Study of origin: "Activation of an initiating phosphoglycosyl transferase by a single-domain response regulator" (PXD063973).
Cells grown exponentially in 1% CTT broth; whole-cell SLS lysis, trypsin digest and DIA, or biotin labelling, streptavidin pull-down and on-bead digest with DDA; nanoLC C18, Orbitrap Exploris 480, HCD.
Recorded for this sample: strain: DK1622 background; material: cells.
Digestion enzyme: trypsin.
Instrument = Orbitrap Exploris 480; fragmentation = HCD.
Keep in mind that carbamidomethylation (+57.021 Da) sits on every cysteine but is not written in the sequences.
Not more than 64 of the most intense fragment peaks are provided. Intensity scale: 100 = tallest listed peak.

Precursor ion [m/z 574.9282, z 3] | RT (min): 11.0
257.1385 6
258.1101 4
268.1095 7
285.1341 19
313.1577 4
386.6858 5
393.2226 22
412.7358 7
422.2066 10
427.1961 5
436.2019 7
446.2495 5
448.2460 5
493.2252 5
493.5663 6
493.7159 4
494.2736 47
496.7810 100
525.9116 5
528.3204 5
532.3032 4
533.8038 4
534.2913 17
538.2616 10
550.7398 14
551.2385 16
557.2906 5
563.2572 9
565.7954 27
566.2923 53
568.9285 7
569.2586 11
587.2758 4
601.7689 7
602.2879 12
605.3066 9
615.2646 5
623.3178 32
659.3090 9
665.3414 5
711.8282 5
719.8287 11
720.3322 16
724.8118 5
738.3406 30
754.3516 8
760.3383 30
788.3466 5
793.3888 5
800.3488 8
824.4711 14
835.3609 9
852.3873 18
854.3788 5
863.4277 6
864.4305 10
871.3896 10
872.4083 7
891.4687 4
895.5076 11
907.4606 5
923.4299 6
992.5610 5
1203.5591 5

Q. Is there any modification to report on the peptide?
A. No reportable modification.

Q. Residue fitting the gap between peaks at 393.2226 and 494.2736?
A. A gap of 101.0510 fits threonine (T), residue mass 101.0477.

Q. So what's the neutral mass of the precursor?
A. It comes to 1721.763 Da, via (m/z − 1.00728) × 3.

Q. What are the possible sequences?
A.
1. FHKEEEANDETFAR (confidence 99%)

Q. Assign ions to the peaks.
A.
mz,ion
393.2226,y3
494.2736,y4
623.3178,y5
738.3406,y6
852.3873,y7
923.4299,y8
719.8287,y12++
788.3466,y13++
525.9116,y13+++
285.1341,b2
800.3488,b6
871.3896,b7
436.2019,b7++
493.2252,b8++
550.7398,b9++
615.2646,b10++
605.3066,y5-H2O
720.3322,y6-H2O
835.3609,y7-NH3
854.3788,b7-NH3
427.1961,b7-H2O++
257.1385,a2
568.9285,parent-H2O+++
569.2586,parent-NH3+++
551.2385,b9++ 13C